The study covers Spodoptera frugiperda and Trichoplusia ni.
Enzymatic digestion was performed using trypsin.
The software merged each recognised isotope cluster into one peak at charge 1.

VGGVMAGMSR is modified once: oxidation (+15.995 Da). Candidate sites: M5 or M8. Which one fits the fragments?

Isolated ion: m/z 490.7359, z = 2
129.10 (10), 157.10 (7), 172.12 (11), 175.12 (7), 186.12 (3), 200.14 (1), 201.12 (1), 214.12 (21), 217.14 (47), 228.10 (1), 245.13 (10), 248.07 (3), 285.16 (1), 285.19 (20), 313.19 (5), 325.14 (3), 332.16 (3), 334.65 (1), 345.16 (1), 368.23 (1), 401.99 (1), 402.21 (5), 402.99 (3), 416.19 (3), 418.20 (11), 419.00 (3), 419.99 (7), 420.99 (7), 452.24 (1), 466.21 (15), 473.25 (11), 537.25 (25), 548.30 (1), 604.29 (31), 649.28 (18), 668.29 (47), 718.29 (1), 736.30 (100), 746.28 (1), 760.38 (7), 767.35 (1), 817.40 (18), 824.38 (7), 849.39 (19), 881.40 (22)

It is on M8, making the peptide VGGVMAGM[+15.9949]SR. The site that agrees with y4 at 466.21 and y5 at 537.25 is M8 and not M5.

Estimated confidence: 0.99
Annotated peaks: a2 129.10, b2 157.10, y1 175.12, a3 186.12, b3 214.12, a4 285.19, b4 313.19, y6²⁺ 334.65, internal GGVM 345.16, y4-CH4SO 402.21, y4 466.21, y5-CH4SO 473.25, y5 537.25, y6-CH4SO 604.29, y6 668.29, y9-CH4SO 817.40, y8 824.38, y9 881.40